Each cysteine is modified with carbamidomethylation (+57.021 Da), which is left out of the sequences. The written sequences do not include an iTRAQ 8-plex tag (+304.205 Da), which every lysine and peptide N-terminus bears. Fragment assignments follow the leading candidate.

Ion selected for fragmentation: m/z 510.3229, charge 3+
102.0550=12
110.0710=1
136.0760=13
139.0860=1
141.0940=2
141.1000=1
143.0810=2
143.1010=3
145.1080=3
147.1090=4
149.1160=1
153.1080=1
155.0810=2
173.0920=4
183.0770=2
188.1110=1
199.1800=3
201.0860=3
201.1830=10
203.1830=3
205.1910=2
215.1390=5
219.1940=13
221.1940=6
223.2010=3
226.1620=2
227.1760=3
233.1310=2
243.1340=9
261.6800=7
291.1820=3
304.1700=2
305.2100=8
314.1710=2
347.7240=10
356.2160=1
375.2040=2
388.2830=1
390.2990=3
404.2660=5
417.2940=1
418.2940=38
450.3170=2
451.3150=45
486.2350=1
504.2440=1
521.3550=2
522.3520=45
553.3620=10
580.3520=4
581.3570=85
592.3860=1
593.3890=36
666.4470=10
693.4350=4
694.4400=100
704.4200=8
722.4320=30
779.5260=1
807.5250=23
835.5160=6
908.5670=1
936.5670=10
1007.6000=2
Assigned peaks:
451.3150	y1
226.1620	y1²⁺
522.3520	y2
261.6800	y2²⁺
593.3890	y3
722.4320	y4
835.5160	y5
418.2940	b1
581.3570	b2
694.4400	b3
807.5250	b4
936.5670	b5
1007.6000	b6
704.4200	y4-H2O
390.2990	a1
553.3620	a2
666.4470	a3
779.5260	a4
908.5670	a5
143.0810	internal-AA
173.0920	internal-EA-CO
183.0770	internal-EA-H2O
199.1800	internal-LI-CO
201.0860	internal-EA
215.1390	internal-IE-CO
227.1760	internal-LI
243.1340	internal-IE
314.1710	internal-IEA
356.2160	internal-LIE
102.0550	imm E
136.0760	imm Y
305.2100	tag ion
Candidate: LYLIEAAK
Probability correct: 0.99
Modified residues: only the fixed ones
Theoretical neutral mass: 1527.9486 Da
Precursor mass error: -1.1 ppm
Bonds covered: 7 of 7
From protein: NmrA-like domain-containing protein (ycf39, A0A6B9XSA1)
Observed mass: 1527.947 Da

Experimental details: Sample species: Phaeodactylum tricornutum. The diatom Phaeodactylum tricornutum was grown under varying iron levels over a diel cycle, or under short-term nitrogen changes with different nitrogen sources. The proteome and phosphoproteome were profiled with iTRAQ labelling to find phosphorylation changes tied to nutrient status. Conditions of this sample: material: cells. Digestion: trypsin. Instrument of acquisition: LTQ Orbitrap Velos.